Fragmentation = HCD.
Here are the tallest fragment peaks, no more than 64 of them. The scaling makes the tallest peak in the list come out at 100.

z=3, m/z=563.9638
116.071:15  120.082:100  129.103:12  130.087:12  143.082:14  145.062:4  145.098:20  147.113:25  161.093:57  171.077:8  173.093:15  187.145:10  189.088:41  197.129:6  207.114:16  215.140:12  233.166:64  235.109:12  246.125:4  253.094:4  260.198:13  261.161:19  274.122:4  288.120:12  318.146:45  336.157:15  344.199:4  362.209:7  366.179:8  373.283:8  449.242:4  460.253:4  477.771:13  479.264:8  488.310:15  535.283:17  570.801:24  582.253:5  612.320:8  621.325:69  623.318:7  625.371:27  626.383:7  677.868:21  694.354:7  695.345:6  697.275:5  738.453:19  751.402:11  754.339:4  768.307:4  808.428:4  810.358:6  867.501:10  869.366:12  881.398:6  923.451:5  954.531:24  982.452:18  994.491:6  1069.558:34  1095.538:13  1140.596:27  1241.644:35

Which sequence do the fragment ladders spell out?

The 3+ precursor at m/z 563.9638 corresponds to a neutral mass of 1688.870 Da.

y series | from C-terminus | start H2O + H+ (19.018):
y1 147.113: +128.095 = K
y2 260.198: +113.085 = L/I
y3 373.283: +113.085 = L/I
y4 488.310: +115.027 = D
y5 625.371: +137.061 = H
y6 738.453: +113.082 = L/I
y7 867.501: +129.048 = E
y8 954.531: +87.030 = S
y9 1069.558: +115.027 = D
y10 1140.596: +71.038 = A
y11 1241.644: +101.048 = T
Intact peptide (MH+) less the final y ion: 448.23 = an unassigned stretch

In the b series, reading runs from the N-terminus and begins at a proton (1.007):
b2 189.088: +188.081 = a gap, perhaps G + M, or S + T
b3 336.157: +147.069 = F
b4 449.242: +113.085 = L/I
b6 621.325: +172.083 = a gap, perhaps A + T

The steps fix (188.081 Da)FLTADSELHDLLK, where a mass stands for residues that they leave open. Read L as L or I.

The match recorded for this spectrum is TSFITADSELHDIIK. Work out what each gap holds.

TS accounts for the 188.081 gap (calc. 188.080).
Total: 1688.862 Da calculated, 1688.870 Da from the precursor.

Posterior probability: 99%
Annotation: 120.08 imm. F; 129.10 y1-H2O; 130.09 y1-NH3; 145.10 int. TA-CO; 147.11 y1; 161.09 a2; 171.08 b2-H2O; 173.09 int. TA; 187.15 y3++; 189.09 b2; 197.13 int. IT-H2O; 207.11 int. SF-CO; 215.14 int. IT; 233.17 int. FI-CO; 235.11 int. SF; 253.09 int. HD; 260.20 y2; 261.16 int. FI; 288.12 int. TAD; 318.15 b3-H2O; 336.16 b3; 344.20 int. FIT-H2O; 362.21 int. FIT; 366.18 int. LHD; 373.28 y3; 449.24 b4; 477.77 y8++; 479.26 int. LHDI; 488.31 y4; 535.28 y9++; 570.80 y10++; 612.32 y11-H2O++; 621.33 b6; 625.37 y5; 677.87 y12++; 738.45 y6; 751.40 y13++; 867.50 y7; 954.53 y8; 1069.56 y9; 1140.60 y10; 1241.64 y11